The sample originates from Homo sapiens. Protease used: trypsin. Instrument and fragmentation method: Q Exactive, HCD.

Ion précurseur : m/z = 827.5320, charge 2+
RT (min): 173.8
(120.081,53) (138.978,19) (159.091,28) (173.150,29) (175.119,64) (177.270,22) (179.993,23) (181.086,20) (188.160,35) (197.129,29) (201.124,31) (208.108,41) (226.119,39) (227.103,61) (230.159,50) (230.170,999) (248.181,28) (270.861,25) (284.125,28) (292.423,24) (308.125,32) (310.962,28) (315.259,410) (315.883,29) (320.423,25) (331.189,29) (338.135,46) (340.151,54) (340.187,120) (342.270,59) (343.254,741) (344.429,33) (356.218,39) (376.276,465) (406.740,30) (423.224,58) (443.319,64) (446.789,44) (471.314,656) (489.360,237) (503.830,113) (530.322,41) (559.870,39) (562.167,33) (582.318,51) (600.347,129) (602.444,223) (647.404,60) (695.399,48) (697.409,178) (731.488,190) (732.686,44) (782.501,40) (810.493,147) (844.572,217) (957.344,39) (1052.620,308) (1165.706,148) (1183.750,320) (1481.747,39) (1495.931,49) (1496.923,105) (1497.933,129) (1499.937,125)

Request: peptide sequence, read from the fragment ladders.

Charge 2+ and m/z 827.5320 put the neutral mass of the precursor at 1653.049 Da.

y ions: C-terminus first, starting mass water plus a proton (19.018):
y1 376.276: +357.258 = K(+229.16)
y2 489.360: +113.084 = L/I
y3 602.444: +113.084 = L/I
y4 731.488: +129.044 = E
y5 844.572: +113.084 = L/I
y? 1183.750: +339.178 = residues not identified by this step
Last y -> MH+ (whole peptide): 470.31 = a gap that fits L/I + Q, after taking off the terminal +229.16 (order open)

Stepping through the b ions from the N-terminus, beginning from a proton (1.007):
b1 343.254: +342.247 = L/I with the terminal +229.16
b2 471.314: +128.060 = Q
b4 697.409: +226.095 = a gap that fits E + P (order open)
b5 810.493: +113.084 = L/I
b7 1052.620: +242.127 = a gap that fits E + L/I (order open)
b8 1165.706: +113.086 = L/I
Whole peptide (MH+, less water) minus the last b ion: 470.34 = a gap that fits K(+229.16) + L/I (order open)

Putting the steps together: (tmt)-LQ<gap 226.095>LLELLK(tmt). This is not a full sequence. L stands for leucine or isoleucine, which have the same mass.

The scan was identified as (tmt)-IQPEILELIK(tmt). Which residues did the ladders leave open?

226.095: PE, 226.095 by calculation
The peptide's calculated mass is 1653.048 Da.

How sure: firm
Assignments: tag ion = 230.170, b1 = 343.254, b2 = 471.314, y1 = 376.276, a1 = 315.259, y8 = 1183.750, b7 = 1052.620, y2 = 489.360, y3 = 602.444, y5 = 844.572, y4 = 731.488, b4 = 697.409, b8 = 1165.706, b5 = 810.493, internal-PEI = 340.187, a2 = 443.319, internal-PE = 227.103, y9-H2O²⁺ = 647.404, internal-PEILE = 582.318, internal-PEILEL = 695.399, a5 = 782.501, internal-QP = 226.119, internal-EIL = 356.218